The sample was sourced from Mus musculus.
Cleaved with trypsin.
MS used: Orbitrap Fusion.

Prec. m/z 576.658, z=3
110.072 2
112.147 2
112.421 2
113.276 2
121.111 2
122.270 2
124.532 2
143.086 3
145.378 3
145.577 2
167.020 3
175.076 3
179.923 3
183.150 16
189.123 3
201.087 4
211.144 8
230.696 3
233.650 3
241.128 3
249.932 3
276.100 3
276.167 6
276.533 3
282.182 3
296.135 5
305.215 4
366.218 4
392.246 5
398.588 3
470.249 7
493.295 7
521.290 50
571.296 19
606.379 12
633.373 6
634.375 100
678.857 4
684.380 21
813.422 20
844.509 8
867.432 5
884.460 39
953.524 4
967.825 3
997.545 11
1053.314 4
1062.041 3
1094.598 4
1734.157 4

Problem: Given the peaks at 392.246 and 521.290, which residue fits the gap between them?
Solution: Delta = 129.044; match: glutamate (E) (residue mass 129.043).

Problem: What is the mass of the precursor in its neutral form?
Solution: Mass (neutral) 1726.952 Da, computed as (m/z − 1.00728) × 3.

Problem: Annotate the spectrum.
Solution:
110.072 imm(H)
183.150 internal LP-CO
201.087 internal AE
211.144 internal LP
276.167 y2
282.182 internal PIA
296.135 internal TGH
305.215 intact tag
392.246 b1
470.249 y4
493.295 a2
521.290 b2
571.296 y5
606.379 a3
634.375 b3
684.380 y6
813.422 y7
844.509 b5
867.432 y8-NH3
884.460 y8
997.545 y9
1094.598 y10

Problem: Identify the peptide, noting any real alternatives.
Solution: (+304.21)-SELPIAELTGHTR
Certainty: 0.99
Next best: n/a

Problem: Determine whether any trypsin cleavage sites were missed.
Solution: No, none.

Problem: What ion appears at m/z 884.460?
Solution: The annotation at m/z 884.460 is y8, which stands for the last 8 residues (AELTGHTR), charge 1+.

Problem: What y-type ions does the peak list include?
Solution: y2, y4, y5, y6, y7, y8, y9 and y10.

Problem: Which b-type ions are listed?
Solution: b1, b2, b3 and b5.